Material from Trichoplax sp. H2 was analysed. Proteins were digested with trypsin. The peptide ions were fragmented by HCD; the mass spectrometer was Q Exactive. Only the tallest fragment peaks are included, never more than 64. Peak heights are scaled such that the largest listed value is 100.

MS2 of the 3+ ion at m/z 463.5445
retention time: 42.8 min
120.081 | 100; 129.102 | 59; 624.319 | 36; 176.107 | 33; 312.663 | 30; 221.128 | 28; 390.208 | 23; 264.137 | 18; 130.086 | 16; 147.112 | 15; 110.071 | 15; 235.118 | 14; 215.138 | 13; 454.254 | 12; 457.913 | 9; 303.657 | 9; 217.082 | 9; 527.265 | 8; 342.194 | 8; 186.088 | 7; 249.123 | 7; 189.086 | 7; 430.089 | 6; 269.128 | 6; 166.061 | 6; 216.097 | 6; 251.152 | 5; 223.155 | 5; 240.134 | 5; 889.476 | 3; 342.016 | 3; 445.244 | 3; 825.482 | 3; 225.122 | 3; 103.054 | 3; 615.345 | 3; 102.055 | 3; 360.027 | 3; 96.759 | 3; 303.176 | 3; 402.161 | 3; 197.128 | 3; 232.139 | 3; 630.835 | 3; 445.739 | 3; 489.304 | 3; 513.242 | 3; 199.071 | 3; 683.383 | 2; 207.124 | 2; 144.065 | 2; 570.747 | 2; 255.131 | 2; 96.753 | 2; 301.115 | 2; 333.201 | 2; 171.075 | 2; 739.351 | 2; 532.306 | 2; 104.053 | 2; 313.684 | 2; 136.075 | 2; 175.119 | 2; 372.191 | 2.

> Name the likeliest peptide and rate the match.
{"FTDTNADPHSAGR": 0.99}

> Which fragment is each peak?
y1 at 175.119; y2 at 232.139; y3 at 303.176; y4 at 390.208; y5 at 527.265; y5²⁺ at 264.137; y6 at 624.319; y6²⁺ at 312.663; y7 at 739.351; y10²⁺ at 513.242; y11²⁺ at 570.747; b2 at 249.123; y5-H2O²⁺ at 255.131; y6-H2O²⁺ at 303.657; a2 at 221.128; internal NA at 186.088; internal TD-CO at 189.086; internal TD-H2O at 199.071; internal PH-CO at 207.124; internal TN at 216.097; internal TD at 217.082; internal PH at 235.118; internal NAD at 301.115; internal DTNA at 402.161; imm. H at 110.071; imm. F at 120.081

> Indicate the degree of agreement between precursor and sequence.
Referenced to the computed m/z of 463.5445, the error is 0.0 ppm.